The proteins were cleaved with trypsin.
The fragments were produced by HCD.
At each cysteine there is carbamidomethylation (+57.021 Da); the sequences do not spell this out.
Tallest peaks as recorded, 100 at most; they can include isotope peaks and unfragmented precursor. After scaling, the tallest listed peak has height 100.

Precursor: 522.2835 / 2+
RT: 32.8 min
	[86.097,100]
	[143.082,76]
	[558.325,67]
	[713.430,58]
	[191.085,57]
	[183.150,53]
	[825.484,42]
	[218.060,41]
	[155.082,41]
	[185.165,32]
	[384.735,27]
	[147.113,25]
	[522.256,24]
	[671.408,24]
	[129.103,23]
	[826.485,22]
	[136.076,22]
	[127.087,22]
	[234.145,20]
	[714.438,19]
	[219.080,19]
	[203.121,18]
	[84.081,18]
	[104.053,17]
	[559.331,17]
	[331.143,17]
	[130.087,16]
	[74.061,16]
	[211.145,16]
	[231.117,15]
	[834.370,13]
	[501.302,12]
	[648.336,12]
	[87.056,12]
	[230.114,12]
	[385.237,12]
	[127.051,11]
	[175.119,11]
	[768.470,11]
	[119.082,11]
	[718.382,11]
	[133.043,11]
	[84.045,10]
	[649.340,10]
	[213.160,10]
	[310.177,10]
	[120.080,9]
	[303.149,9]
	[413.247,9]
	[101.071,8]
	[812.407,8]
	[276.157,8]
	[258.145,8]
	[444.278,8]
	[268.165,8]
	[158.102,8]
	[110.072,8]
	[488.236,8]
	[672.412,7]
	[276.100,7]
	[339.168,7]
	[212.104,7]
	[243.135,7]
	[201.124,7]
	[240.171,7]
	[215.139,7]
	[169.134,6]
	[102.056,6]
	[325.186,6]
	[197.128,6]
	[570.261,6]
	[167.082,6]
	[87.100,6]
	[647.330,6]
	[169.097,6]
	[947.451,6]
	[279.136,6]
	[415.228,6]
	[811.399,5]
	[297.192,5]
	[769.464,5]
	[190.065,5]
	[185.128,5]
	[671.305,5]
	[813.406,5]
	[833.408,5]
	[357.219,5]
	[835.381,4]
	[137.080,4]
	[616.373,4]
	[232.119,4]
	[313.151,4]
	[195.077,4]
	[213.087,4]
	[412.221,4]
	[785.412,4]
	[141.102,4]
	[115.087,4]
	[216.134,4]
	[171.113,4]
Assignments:
ion	m/z
y1 +K	147.113
y2 +S	234.145
y4 +PL	444.278
y5 +G	501.302
y6 +G	558.325
y7 +I	671.408
y8 +P	768.470
y8(2+)	384.735
y9 +G	825.484
y9(2+)	413.247
b2 +SM	219.080
b3 +G	276.100
y1-H2O	129.103
y1-NH3	130.087
y2-H2O	216.134
a2	191.085
int. GGP	212.104
int. GPI	268.165
int. GPIG	325.186
imm. K-NH3	84.081
imm. L/I	86.097
imm. M	104.053
imm. L/I iso1	87.100
y8(2+) iso1	385.237
y6 iso1	559.331
y7 iso1	672.412
y9 iso1	826.485
Assignment: SMGPIGGPLSK
Estimated probability: 0.99
Modified residues: none | Formula: C45H78N12O14S | Theoretical neutral mass: 1042.5481 Da | Matched intensity: 40% | Residues whose order the peaks leave open: S1-M2, P8-L9